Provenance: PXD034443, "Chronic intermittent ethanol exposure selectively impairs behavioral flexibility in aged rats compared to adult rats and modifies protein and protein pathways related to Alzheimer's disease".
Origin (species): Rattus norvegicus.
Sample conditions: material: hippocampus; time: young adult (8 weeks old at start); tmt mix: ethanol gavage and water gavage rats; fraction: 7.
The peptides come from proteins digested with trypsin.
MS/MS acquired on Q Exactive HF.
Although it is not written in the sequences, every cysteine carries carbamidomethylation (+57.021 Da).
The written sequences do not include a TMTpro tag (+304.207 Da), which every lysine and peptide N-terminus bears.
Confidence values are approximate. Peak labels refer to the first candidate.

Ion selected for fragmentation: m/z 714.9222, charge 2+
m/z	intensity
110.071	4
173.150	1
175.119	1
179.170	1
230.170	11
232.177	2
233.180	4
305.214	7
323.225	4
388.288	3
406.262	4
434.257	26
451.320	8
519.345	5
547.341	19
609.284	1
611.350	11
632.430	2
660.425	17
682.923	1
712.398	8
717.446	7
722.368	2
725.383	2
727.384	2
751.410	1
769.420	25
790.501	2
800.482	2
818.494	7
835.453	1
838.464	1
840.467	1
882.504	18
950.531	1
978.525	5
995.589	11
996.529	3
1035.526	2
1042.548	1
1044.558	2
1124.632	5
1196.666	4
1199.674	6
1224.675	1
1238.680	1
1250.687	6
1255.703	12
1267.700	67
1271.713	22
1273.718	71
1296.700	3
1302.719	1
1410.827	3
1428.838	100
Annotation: 451.32 [y1 +K] | 611.35 [y2 +C] | 712.40 [y3 +T] | 769.42 [y4 +G] | 882.50 [y5 +L] | 995.59 [y6 +I] | 434.26 [b1 +E] | 547.34 [b2 +I] | 660.43 [b3 +L] | 717.45 [b4 +G] | 818.49 [b5 +T] | 978.53 [b6 +C] | 751.41 [y4-18] | 800.48 [b5-18] | 406.26 [a1] | 519.35 [a2] | 632.43 [a3] | 790.50 [a5] | 950.53 [a6] | 1428.84 [p] | 305.21 [cleaved tag]
Likeliest peptide: EILGTCK - confident
Monoisotopic mass: 1427.8303 Da; Precursor mass error: -0.3 ppm; Matched intensity: 53%; Bond coverage: 6 of 6; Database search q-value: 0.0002; From protein: Vinculin (Vcl, P85972); Protein positions: 320-326; Protein's organism: Rattus norvegicus; Residues whose order the peaks leave open: none